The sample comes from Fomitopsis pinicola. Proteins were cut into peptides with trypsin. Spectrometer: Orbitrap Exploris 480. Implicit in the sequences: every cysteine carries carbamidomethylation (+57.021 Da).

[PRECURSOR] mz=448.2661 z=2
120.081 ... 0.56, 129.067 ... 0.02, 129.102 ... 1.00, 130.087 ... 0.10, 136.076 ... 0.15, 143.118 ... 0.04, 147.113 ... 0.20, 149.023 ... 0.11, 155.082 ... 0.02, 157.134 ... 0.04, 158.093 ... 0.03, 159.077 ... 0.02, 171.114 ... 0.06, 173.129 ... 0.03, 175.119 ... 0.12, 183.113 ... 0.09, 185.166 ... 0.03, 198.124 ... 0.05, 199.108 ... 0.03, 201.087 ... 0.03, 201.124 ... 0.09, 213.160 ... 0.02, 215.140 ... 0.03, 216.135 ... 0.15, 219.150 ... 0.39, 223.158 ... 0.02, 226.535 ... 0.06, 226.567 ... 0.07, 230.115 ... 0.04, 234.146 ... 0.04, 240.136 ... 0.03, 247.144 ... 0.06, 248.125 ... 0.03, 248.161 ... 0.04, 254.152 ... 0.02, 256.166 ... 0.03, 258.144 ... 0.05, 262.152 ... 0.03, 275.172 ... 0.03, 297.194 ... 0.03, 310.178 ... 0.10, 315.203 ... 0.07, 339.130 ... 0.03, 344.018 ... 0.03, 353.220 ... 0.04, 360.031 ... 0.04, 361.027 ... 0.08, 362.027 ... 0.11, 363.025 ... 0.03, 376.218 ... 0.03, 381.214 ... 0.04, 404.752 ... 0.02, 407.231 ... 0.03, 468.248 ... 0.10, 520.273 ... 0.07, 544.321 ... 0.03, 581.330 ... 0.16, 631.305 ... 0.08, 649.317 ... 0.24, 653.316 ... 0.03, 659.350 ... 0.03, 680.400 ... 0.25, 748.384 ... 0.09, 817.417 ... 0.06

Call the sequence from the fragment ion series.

Precursor at m/z 448.2661 and 2+, hence neutral mass 894.518 Da.

Series: y; read from: C-terminus; start: water plus a proton (19.018):
y1 147.113: +128.095 = K
y2 310.178: +163.065 = Y
y3 381.214: +71.036 = A
y4 468.248: +87.034 = S
y5 581.330: +113.082 = L/I
y6 680.400: +99.070 = V
From the final y ion to the whole peptide (MH+): 215.12 = a gap that could be K + S

b series, read from the N-terminus, beginning at a proton (1.007):
b2 216.135: +215.128 = a gap that could be K + S
b3 315.203: +99.068 = V

The steps fix (215.128 Da)VLSAYK, where a mass stands for residues that they leave open. Mass does not tell L from I, so L stands for either.

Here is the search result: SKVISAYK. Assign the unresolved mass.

- SK: calculated 215.127, observed 215.128
Peptide mass: 894.517 Da (calculated).

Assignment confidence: secure
Labelled peaks: y1 147.113, y2 310.178, y3 381.214, y4 468.248, y5 581.330, y6 680.400, y7(2+) 404.752, b2 216.135, b3 315.203, y1-H2O 129.102, y1-NH3 130.087, b2-H2O 198.124, b2-NH3 199.108, b3-H2O 297.194, Y immonium 136.076
Probable second peptide in the scan: FVEGSTQK, 2+, precursor 448.23. Ions: b2 247.144, y2 275.172, y3 376.218, y5 520.273, y6 649.317, y7 748.384